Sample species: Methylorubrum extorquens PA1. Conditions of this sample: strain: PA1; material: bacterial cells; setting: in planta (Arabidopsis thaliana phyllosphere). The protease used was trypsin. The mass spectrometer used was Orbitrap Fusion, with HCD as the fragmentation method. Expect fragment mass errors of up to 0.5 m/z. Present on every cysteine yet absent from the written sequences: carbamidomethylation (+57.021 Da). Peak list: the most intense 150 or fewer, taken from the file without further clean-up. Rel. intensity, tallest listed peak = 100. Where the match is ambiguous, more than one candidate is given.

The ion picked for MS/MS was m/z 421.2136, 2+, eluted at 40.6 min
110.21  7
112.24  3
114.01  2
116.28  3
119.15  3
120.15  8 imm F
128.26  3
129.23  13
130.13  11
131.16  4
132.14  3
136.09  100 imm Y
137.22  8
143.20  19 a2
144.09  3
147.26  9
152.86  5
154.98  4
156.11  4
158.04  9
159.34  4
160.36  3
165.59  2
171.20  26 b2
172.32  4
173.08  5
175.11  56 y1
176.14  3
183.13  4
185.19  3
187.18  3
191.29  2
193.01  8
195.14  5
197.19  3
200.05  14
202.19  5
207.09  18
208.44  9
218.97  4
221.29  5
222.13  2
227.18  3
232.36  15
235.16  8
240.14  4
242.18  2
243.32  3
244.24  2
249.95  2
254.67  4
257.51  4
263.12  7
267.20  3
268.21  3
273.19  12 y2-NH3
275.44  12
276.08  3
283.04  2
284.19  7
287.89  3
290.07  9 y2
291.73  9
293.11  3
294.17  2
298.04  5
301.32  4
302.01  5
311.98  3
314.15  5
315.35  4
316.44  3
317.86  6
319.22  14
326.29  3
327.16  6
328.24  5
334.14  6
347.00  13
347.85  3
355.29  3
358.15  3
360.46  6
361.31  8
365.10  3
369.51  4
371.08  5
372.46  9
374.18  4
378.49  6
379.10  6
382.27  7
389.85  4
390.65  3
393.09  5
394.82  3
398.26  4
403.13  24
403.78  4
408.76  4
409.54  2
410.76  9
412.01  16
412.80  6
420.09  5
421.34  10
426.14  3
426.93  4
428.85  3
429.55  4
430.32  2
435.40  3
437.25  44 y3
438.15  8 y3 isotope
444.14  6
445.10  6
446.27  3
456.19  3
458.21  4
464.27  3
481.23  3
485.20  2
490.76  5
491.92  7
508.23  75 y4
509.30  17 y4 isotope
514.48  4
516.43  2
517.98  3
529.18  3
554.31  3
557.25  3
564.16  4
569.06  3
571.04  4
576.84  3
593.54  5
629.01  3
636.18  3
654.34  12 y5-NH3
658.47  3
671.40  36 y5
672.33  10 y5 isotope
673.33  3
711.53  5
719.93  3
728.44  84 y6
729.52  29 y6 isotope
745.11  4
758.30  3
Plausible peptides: {"LGYAFDR": "99%"}
Chemical formula: C39H56N10O11 | Calculated mass: 840.4130 Da | Intensity explained: 44% | Cleavages seen: 6 of 6 | Precursor neutral mass: 840.413 Da | Residues whose order the peaks leave open: none